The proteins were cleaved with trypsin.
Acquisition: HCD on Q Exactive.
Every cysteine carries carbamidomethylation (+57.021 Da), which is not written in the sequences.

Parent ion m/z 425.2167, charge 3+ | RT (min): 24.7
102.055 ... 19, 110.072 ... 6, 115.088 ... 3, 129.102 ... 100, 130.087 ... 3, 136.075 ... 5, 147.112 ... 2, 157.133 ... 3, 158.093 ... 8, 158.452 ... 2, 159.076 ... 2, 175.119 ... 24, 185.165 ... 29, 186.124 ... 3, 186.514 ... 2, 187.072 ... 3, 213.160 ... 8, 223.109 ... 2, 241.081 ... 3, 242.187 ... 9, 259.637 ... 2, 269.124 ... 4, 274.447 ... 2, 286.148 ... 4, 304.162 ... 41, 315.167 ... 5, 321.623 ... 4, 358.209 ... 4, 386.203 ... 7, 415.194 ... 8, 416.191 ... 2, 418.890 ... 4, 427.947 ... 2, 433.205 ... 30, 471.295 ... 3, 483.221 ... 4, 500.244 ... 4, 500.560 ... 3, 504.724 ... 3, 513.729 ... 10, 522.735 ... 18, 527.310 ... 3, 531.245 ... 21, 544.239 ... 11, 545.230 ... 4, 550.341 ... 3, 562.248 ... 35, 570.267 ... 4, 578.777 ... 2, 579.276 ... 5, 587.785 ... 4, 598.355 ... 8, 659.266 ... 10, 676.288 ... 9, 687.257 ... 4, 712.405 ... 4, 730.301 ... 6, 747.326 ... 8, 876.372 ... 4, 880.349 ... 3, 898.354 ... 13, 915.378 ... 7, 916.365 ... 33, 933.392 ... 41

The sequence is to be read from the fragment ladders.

A neutral mass of 1272.628 Da follows from the precursor at m/z 425.2167 with charge 3+.

Starting from water plus a proton (19.018), the y series reads from the C-terminus:
y1 175.119: +156.101 = R
y2 304.162: +129.043 = E
y3 433.205: +129.043 = E
y4 562.248: +129.043 = E
y5 676.288: +114.040 = N
y6 747.326: +71.038 = A
y7 876.372: +129.046 = E
y8 933.392: +57.020 = G
Last y ion to whole peptide (MH+): 340.24 = an unassigned stretch

b-ion ladder, read starting at the N-terminus, from a single proton (1.007):
b2 213.160: +212.153 = a mass that would fit L/I + V
b(n) 598.355: +385.195 = an unassigned stretch
b(n) 712.405: +114.050 = N

Across the two ladders, b 213.160 to the complement of y 933.392: 128.09 = K

Combined: [212.153 Da]KGEANEEER. These steps give only the mass of each gap.

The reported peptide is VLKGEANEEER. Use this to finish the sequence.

Gap 212.153 -> VL (212.152)
Its calculated mass is 1272.631 Da, and the precursor gives 1272.628.

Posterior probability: 0.99
Ions assigned: 102.055: imm(E), 158.093: y1-NH3, 159.076: int(GE-CO), 175.119: y1, 185.165: a2, 186.124: int(KG), 187.072: int(GE), 213.160: b2, 242.187: int(LK), 286.148: y2-H2O, 304.162: y2, 315.167: int(KGE), 386.203: int(KGEA), 415.194: y3-H2O, 433.205: y3, 522.735: y9-NH3 2+, 531.245: y9 2+, 544.239: y4-H2O, 562.248: y4, 578.777: y10-H2O 2+, 579.276: y10-NH3 2+, 587.785: y10 2+, 598.355: b6, 659.266: y5-NH3, 676.288: y5, 712.405: b7, 730.301: y6-NH3, 747.326: y6, 876.372: y7, 915.378: y8-H2O, 916.365: y8-NH3, 933.392: y8